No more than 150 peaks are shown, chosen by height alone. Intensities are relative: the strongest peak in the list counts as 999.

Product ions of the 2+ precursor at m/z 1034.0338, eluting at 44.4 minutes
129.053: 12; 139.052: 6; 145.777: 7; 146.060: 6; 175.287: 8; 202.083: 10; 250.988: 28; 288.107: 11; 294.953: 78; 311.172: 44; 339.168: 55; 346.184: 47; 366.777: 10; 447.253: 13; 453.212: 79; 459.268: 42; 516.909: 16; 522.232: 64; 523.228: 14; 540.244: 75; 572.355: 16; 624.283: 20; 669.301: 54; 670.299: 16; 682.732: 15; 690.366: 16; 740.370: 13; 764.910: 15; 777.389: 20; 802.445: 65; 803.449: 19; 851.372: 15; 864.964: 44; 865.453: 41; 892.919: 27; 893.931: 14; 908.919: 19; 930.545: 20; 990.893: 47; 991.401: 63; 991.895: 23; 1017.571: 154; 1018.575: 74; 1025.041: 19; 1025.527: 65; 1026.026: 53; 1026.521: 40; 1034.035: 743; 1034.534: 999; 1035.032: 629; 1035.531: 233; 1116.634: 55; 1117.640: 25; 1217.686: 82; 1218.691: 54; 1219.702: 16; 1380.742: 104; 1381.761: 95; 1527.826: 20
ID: [Gln->pyro-Glu]-QGAVNSFYTVSKTEILGGGR
P(correct): 0.99
Other candidates: none close
Modified residues: cyclisation to pyroglutamate on the N-terminus
Chemical formula: C91H143N25O30
Error: +4.7 ppm
Precursor neutral mass: 2066.053 Da
Peaks accounted for: 202.083 -> NS internal | 311.172 -> a4 | 339.168 -> b4 | 346.184 -> y4 | 453.212 -> b5 | 459.268 -> y5 | 522.232 -> b6-18 | 523.228 -> b6-17 | 540.244 -> b6 | 572.355 -> y6 | 669.301 -> b7-18 | 670.299 -> b7-18 iso1 | 802.445 -> y8 | 803.449 -> y8 iso1 | 864.964 -> y16^2 | 930.545 -> y9 | 1017.571 -> y10 | 1018.575 -> y10 iso1 | 1025.041 -> precursor-18^2 | 1025.527 -> precursor-17^2 | 1026.026 -> precursor-17^2 iso1 | 1026.521 -> precursor-17^2 iso2 | 1034.035 -> precursor^2 | 1034.534 -> precursor^2 iso1 | 1035.032 -> precursor^2 iso2 | 1035.531 -> precursor^2 iso3 | 1116.634 -> y11 | 1117.640 -> y11 iso1 | 1217.686 -> y12 | 1218.691 -> y12 iso1 | 1219.702 -> y12 iso2 | 1380.742 -> y13 | 1527.826 -> y14

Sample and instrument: Organism of origin: Homo sapiens. Digestion: trypsin. MS2 fragmentation method: HCD.